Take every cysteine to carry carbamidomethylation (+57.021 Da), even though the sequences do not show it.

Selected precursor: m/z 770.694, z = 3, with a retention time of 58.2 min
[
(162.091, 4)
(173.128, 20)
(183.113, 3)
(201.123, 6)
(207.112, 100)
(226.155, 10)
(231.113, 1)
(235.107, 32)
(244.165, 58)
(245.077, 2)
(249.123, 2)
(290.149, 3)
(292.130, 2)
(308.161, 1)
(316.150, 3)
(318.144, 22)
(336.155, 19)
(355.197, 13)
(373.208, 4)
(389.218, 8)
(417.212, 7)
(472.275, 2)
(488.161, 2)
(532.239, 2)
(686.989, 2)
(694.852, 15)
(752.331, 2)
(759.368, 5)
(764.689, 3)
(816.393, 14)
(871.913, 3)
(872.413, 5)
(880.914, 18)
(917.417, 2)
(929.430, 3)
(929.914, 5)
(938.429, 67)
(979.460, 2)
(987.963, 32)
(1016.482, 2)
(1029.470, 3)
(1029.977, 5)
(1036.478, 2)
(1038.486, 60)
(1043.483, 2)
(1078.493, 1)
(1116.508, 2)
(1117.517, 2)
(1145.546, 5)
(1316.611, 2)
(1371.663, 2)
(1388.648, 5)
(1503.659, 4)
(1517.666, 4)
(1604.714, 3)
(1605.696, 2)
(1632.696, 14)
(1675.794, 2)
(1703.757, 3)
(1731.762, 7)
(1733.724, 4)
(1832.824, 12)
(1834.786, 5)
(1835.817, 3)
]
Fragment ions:
207.112: a(2)
938.429: y(15)^2
1038.486: y(17)^2
244.165: y(2)
235.107: b(2)
987.963: y(16)^2
318.144: b(3)-18
173.128: internal TV-28
336.155: b(3)
880.914: y(14)^2
694.852: y(11)^2
816.393: y(13)^2
355.197: y(3)-18
226.155: y(2)-18
417.212: b(4)-18
201.123: internal TV
929.914: y(15)-17^2
759.368: y(12)^2
872.413: y(14)-18^2 isotope
1029.977: y(17)-17^2
373.208: y(3)
764.689: precursor-18^3
183.113: internal TV-18
871.913: y(14)-18^2
316.150: internal TVD
929.430: y(15)-18^2
1036.478: y(8)
532.239: b(5)-18
472.275: y(4)
245.077: internal DE
1371.663: y(11)-17
488.161: internal DENE
249.123: internal FT
308.161: a(3)
231.113: internal FT-18
Candidates, best first:
1) SFTVDENEPVRFECQVEPK (very strong, 99%)
PTMs: only the fixed ones; Formula: C100H152N26O35S; Matched intensity: 83%; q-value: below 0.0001; Neutral mass: 2309.060 Da; Order not fixed by the main ion series: S1-F2, P9-R11, F12-Q15, P18-K19

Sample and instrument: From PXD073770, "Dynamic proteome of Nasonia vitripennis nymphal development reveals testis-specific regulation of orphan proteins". The sample analysed here came from Nasonia vitripennis. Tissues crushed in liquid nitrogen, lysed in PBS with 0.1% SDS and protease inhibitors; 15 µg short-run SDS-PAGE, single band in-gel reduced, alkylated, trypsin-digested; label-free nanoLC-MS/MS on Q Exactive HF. Digestion protease: trypsin. What were the spectra measured on? Q Exactive HF.